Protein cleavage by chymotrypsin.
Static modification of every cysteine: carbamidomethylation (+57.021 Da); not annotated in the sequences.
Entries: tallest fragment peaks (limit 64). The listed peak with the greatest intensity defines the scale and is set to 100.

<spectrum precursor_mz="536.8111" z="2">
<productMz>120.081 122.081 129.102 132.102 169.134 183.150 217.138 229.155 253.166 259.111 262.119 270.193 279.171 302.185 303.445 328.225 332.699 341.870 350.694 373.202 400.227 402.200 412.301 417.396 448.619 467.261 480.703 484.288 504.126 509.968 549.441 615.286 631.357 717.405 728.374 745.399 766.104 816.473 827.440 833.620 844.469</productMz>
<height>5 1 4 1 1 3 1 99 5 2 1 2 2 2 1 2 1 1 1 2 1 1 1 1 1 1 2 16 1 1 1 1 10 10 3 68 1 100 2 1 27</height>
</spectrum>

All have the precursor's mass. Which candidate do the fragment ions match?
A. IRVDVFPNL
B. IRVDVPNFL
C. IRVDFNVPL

C, that is, IRVDFNVPL. Match counts for b and y ions: 3 for A, 4 for B and 9 for C.

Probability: 99%
Peak assignments: 120.081 [imm. F]; 132.102 [y1+]; 229.155 [y2+]; 253.166 [b2-NH3+]; 262.119 [int(FN)]; 270.193 [b2+]; 328.225 [y3+]; 373.202 [b6++]; 467.261 [b4-NH3+]; 484.288 [b4+]; 631.357 [b5+]; 717.405 [a6+]; 728.374 [b6-NH3+]; 745.399 [b6+]; 816.473 [a7+]; 827.440 [b7-NH3+]; 844.469 [b7+]